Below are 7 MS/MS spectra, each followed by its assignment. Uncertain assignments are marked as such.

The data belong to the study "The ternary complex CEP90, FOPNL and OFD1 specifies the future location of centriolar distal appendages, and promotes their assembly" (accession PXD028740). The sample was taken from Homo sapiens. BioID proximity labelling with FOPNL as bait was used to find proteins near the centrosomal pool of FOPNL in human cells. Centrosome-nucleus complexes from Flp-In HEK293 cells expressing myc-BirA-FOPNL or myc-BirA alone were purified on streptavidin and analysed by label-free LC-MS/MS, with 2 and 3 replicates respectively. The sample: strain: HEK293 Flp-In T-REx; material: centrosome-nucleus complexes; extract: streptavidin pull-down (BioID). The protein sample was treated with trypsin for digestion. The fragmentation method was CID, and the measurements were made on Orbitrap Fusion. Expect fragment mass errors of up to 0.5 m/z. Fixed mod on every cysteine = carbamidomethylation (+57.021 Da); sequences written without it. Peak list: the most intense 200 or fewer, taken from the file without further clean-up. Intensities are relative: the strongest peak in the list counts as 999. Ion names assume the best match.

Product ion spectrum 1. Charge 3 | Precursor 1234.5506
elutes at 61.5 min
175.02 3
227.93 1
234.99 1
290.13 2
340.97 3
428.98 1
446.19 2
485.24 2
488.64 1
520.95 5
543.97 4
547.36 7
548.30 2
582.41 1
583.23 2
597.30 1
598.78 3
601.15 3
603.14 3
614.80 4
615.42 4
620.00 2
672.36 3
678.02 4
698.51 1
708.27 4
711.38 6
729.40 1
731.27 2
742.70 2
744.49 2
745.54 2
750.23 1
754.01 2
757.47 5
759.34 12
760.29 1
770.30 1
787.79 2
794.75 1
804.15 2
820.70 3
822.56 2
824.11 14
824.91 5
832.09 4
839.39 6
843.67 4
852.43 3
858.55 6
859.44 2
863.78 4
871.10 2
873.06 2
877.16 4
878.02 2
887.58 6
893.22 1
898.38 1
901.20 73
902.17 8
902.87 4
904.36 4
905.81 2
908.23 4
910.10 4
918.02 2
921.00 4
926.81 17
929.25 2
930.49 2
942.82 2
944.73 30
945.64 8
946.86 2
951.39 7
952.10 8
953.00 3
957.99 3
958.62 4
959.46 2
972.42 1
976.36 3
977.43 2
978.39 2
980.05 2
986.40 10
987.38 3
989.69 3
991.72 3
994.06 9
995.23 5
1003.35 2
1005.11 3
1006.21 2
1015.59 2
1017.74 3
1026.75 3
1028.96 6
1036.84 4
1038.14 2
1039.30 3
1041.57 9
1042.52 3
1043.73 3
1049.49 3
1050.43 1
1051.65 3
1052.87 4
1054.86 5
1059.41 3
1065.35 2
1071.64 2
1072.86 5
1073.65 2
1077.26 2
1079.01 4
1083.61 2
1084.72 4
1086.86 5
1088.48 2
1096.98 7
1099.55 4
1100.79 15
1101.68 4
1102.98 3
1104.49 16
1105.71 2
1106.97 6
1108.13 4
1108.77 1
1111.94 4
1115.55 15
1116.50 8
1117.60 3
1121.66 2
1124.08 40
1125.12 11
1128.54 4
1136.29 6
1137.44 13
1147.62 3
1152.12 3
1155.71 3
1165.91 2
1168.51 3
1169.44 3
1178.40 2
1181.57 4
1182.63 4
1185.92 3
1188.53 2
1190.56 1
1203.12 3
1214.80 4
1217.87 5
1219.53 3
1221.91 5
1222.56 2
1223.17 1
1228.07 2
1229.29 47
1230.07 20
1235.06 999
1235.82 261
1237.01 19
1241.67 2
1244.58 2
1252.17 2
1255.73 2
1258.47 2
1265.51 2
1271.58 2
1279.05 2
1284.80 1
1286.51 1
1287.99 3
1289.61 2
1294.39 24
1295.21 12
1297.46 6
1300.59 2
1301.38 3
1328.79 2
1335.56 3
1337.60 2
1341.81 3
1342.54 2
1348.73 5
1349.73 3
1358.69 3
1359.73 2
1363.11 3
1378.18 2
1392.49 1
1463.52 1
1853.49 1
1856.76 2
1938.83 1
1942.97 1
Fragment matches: y(1) +R at 175.02; y(2) +D at 290.13; y(7) at 904.36; y(9) +SI at 1104.49; y(10) +D at 1219.53; y(11) +E at 1348.73; y(14)++ +PNS at 824.11; y(16)++ +PG at 901.20; y(17)++ +S at 944.73; y(18)++ +V at 994.06; y(24)++ at 1294.39; b(6) at 759.34; b(8) +QV at 986.40; b(9) +E at 1115.55; b(15)++ at 858.55; b(17)++ +VS at 951.39; b(6) isotope at 760.29; b(8) isotope at 987.38; b(9) isotope at 1116.50; y(11) isotope at 1349.73
Best candidate: FRENPDQVEPEDGSDVSPGPNSEDSIEEVKEDR 0.99
Intensity explained: 11%

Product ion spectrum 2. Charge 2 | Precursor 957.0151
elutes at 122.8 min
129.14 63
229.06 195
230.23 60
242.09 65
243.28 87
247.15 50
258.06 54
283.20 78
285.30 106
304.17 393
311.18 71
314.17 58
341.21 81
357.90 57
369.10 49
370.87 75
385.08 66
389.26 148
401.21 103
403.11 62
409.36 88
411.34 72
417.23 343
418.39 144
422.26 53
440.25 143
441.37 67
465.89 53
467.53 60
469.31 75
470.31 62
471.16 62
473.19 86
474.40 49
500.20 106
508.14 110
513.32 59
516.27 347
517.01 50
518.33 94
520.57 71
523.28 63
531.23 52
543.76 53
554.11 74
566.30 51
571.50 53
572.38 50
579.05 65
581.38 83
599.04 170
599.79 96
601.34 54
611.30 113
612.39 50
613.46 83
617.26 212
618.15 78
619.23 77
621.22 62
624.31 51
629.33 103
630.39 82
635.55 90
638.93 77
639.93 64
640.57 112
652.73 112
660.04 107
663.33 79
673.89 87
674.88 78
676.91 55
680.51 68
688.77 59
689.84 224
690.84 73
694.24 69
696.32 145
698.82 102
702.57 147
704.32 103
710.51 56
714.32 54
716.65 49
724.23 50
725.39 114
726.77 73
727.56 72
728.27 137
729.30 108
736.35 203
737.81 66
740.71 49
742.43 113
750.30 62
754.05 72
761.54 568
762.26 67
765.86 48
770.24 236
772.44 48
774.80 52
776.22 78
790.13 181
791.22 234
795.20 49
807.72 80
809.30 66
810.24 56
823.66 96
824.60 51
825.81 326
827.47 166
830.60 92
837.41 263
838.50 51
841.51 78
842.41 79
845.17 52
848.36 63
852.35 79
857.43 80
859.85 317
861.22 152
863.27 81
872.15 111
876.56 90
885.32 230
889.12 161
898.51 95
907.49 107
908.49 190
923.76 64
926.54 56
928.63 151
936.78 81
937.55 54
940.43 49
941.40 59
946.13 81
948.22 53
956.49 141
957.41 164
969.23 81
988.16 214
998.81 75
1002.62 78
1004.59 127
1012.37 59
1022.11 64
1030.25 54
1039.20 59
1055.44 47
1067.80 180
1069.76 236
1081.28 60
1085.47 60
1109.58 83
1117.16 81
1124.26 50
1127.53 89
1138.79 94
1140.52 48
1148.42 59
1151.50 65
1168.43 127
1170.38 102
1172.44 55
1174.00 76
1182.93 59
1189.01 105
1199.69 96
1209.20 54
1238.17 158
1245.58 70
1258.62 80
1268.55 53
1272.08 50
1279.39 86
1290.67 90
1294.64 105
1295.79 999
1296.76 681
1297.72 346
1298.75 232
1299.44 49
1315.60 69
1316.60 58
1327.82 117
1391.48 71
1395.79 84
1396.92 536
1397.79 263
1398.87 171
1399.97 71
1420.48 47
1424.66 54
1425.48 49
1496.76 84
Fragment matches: y(10) at 1296.76; y(11) +T at 1397.79; b(5) at 516.27; b(8) +TQY at 908.49; b(9) +F at 1055.44; y(3)-NH3 at 401.21; b(6) or y(5) at 617.26; y(10) isotope at 1297.72; y(11) isotope at 1398.87
Best candidate: DVSLTTQYFLQKARSR 0.90
Intensity explained: 11%

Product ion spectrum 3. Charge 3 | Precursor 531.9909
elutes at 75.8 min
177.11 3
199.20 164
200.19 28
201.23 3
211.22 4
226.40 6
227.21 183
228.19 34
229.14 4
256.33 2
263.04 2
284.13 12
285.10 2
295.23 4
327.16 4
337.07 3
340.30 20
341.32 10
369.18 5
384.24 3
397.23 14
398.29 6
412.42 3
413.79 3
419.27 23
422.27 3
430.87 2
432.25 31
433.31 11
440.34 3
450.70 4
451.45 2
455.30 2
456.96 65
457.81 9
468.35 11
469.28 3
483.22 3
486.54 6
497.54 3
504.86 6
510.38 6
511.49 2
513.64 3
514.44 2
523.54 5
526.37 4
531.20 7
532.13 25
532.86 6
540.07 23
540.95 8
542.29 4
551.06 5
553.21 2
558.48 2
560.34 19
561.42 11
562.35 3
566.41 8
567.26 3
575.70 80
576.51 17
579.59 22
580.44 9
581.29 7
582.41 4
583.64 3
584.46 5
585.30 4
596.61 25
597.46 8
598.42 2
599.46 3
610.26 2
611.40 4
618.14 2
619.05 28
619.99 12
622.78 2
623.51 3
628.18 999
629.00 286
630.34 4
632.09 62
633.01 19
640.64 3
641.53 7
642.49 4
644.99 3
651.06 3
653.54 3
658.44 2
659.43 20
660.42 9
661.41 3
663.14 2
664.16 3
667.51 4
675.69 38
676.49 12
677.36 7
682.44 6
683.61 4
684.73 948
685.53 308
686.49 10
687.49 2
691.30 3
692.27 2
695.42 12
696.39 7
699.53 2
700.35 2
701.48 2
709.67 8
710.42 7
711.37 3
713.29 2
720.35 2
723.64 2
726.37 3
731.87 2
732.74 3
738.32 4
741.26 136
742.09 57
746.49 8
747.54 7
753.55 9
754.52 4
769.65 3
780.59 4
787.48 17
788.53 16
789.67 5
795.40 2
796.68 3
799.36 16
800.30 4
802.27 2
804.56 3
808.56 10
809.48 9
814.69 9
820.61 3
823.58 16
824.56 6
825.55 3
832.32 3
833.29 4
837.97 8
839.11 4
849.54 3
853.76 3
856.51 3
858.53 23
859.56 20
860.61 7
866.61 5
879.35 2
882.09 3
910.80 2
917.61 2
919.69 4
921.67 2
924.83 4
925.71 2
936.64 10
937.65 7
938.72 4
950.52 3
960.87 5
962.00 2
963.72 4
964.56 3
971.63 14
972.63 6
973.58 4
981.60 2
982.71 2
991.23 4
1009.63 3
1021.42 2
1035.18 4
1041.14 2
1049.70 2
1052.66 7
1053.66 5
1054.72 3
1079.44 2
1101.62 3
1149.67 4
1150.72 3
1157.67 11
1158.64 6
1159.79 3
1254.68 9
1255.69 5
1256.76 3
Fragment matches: y(13)++ at 628.18; y(14)++ +L at 684.73; y(15)++ +L at 741.26; b(2) +LL at 227.21; b(3) +L at 340.30; y(13)-H2O++ at 619.05; y(14)-H2O++ at 675.69; a(2) at 199.20
Best candidate: LLLVLVSALSAGSHLT 0.40

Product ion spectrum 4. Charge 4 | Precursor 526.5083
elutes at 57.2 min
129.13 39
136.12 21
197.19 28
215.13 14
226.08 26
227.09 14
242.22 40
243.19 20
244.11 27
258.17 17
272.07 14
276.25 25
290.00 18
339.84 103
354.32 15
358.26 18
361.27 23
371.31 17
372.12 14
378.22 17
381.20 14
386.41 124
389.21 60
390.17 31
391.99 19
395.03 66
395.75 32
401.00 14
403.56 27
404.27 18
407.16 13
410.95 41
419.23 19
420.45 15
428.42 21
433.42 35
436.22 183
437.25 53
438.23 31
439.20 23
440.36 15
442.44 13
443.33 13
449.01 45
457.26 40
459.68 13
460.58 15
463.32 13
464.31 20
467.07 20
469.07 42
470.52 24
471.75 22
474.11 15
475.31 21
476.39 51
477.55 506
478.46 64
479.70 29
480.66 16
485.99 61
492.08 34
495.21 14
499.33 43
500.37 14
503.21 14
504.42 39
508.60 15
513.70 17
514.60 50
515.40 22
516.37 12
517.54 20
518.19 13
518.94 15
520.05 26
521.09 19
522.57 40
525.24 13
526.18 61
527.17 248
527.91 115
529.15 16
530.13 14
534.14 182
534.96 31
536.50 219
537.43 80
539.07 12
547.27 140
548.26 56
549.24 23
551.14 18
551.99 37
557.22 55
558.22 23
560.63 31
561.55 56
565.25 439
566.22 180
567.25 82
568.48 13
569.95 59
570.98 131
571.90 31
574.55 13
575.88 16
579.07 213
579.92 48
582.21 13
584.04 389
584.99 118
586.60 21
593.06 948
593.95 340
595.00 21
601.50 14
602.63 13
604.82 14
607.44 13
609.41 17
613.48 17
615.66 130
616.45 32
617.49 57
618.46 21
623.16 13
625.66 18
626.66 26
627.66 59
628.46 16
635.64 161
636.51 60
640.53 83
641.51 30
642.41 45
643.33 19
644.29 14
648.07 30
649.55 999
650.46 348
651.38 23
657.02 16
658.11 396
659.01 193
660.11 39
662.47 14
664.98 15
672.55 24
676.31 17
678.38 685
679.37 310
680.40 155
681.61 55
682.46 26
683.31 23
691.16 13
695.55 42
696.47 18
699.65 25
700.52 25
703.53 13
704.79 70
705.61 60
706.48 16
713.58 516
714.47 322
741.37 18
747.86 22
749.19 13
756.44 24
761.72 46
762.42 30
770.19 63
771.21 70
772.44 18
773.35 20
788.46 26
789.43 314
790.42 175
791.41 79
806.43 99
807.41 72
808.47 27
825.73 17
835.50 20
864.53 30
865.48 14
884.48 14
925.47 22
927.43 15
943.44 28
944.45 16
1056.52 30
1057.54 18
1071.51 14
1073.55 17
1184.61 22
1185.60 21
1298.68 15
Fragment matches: y(2) +EK at 276.25; y(3) +C at 436.22; y(4) +E at 565.25; y(5) +L at 678.38; y(5)++ at 339.84; y(6) +Q at 806.43; y(10)++ at 635.64; b(2) +LK at 242.22; b(5) +EAD at 557.22; b(9)++ at 536.50; b(10) +L at 1184.61; b(10)++ at 593.06; b(11)++ +L at 649.55; b(12)++ +Q at 713.58; y(4)-H2O at 547.27; b(10)-H2O++ at 584.04; b(11)-H2O++ at 640.53; y(3) isotope at 437.25; b(5) isotope at 558.22; y(4) isotope at 566.22; y(5) isotope at 679.37
Best candidate: LKEADEM[+15.9949]HTLLQLECEK 0.99
Intensity explained: 40%

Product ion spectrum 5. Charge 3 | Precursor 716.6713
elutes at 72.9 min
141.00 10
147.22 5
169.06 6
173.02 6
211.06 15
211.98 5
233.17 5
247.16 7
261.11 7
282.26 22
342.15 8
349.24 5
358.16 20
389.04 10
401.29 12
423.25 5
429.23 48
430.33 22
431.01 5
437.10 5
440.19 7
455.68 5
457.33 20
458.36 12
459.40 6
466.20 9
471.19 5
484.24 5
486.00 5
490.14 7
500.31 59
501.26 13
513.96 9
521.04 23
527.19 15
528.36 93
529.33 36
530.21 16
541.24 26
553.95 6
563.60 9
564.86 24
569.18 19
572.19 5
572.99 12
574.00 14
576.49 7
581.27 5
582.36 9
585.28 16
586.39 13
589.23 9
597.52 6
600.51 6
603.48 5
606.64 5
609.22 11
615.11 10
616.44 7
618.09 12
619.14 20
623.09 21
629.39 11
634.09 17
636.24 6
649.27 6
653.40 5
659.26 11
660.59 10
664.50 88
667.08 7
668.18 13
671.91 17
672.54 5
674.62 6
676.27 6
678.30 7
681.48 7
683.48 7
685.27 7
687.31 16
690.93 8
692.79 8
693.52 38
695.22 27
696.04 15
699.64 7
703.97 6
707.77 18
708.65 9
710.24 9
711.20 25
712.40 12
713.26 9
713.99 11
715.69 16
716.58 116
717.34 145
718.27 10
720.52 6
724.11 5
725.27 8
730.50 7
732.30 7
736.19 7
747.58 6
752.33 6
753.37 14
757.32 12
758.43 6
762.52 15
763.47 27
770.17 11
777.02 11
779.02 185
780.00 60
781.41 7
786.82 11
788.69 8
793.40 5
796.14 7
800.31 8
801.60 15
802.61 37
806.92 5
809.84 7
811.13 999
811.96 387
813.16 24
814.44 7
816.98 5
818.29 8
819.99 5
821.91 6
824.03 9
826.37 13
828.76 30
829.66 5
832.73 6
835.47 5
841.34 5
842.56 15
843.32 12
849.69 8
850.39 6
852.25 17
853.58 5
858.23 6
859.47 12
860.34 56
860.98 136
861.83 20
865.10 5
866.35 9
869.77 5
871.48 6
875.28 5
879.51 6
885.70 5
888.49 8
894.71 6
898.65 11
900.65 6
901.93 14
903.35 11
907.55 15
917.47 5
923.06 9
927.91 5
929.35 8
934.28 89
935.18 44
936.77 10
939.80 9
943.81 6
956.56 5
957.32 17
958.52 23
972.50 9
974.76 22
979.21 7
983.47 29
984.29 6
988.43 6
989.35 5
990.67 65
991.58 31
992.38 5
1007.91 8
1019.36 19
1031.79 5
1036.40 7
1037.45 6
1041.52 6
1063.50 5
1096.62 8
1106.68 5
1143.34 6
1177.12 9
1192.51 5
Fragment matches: y(14)++ at 811.13; y(15)++ +V at 860.34; y(16)++ +F at 934.28; y(16)+++ at 623.09; y(17)++ +L at 990.67; b(3) +APL at 282.26; b(4) +F at 429.23; b(5) +V at 528.36; a(5) at 500.31; b(5) isotope at 529.33
Best candidate: APLFVPPGM[+15.9949]QHSIGDYCSR 0.99
Intensity explained: 33%

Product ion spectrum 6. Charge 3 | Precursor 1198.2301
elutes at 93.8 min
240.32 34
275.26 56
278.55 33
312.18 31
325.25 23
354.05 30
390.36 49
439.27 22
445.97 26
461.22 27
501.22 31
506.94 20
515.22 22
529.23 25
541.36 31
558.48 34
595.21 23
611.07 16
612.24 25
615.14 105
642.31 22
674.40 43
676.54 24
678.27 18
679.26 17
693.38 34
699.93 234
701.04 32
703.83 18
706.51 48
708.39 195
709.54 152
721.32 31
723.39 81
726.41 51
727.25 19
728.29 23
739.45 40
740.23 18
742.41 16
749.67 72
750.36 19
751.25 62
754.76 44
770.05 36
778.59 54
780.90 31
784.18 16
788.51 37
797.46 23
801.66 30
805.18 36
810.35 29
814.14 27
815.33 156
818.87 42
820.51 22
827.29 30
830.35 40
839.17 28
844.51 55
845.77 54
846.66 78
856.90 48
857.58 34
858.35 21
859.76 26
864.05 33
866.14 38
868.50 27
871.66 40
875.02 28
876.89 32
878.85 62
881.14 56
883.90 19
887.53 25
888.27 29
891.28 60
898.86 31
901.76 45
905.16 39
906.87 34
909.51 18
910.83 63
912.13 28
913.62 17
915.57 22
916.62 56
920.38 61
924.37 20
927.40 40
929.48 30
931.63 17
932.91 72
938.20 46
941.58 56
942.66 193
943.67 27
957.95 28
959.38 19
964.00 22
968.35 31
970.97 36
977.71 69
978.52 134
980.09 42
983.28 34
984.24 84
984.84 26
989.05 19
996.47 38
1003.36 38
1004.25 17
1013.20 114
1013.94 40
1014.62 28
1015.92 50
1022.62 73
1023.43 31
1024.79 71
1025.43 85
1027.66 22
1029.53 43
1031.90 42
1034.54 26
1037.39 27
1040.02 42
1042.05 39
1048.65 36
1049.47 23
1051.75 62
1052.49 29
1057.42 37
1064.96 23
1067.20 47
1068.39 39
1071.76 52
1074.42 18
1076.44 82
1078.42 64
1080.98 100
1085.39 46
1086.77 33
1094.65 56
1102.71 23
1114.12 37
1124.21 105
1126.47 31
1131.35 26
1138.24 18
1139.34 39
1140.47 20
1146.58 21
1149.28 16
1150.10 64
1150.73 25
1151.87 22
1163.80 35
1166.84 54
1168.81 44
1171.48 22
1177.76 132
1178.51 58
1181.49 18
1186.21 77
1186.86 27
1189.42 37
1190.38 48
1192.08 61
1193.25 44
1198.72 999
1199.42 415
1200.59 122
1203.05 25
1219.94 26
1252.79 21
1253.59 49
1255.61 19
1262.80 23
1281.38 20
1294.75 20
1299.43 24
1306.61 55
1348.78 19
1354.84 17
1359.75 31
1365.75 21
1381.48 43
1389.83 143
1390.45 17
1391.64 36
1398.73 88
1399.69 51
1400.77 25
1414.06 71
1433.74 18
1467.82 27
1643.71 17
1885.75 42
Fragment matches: y(2) +QK at 275.26; y(3) +D at 390.36; y(7) at 810.35; y(12) at 1398.73; y(12)++ at 699.93; y(13)++ +V at 749.67; y(19)++ at 984.24; y(21)++ +HV at 1102.71; y(27)++ at 1389.83; b(3) +[-17.0265]-QLE at 354.05; b(4) +M[+15.9949] at 501.22; b(6) +GG at 615.14; b(7) +L at 728.29; b(8) +S at 815.33; b(20)++ at 977.71; b(21)++ +A at 1013.20; b(22)++ +A at 1048.65; b(25)++ +VPL at 1203.05; b(19)-H2O++ at 932.91; y(12) isotope at 1399.69
Best candidate: [-17.0265]-QLEM[+15.9949]GGLSPAGDM[+15.9949]SHVDAAAAAVPLSYQHPSVDQK 0.95
Intensity explained: 15%

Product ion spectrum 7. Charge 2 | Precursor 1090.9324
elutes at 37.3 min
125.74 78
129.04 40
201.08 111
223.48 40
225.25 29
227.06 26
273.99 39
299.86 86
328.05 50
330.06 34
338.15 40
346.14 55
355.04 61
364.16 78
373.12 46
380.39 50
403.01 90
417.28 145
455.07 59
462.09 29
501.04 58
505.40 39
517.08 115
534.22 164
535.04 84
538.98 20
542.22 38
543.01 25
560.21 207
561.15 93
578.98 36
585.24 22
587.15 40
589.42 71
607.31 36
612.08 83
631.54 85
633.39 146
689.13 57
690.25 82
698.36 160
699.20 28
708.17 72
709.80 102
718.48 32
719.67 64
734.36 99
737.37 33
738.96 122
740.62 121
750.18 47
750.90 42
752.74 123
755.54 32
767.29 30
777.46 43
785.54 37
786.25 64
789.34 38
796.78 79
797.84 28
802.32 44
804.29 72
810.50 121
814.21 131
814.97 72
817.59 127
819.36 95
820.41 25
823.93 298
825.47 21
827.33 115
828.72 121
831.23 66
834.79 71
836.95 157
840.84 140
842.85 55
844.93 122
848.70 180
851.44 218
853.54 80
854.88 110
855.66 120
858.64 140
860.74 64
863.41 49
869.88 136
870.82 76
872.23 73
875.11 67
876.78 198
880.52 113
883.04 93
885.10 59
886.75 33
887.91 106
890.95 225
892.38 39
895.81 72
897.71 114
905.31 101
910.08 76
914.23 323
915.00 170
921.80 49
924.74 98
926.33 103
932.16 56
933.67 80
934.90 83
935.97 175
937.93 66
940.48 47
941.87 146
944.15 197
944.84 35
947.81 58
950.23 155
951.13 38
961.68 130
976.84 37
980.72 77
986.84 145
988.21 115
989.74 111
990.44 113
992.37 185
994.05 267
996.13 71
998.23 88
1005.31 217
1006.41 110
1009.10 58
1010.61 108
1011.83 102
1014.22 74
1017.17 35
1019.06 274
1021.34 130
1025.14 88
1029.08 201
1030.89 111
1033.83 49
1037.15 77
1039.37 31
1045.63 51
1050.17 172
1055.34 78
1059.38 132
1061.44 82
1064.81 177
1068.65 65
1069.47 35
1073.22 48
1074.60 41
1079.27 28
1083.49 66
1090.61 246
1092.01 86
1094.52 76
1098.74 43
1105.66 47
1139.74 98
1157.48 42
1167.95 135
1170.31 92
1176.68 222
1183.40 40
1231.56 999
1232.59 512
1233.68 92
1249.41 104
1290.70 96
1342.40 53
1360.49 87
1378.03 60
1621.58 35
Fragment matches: y(5) at 534.22; y(6) +V at 633.39; y(9) +EEN at 1005.31; y(11) +PE at 1231.56; y(12) +E at 1360.49; y(15) +SSS at 1621.58; b(5) at 560.21; b(7) +SS at 734.36; b(9) +SE at 950.23; y(3)-NH3 at 346.14; b(5)-H2O at 542.22; b(5) isotope at 561.15; b(9) isotope at 951.13; y(9) isotope at 1006.41; y(11) isotope at 1232.59
Best candidate: DDAEESSSEPEEENVGNDTK 0.90
Intensity explained: 17%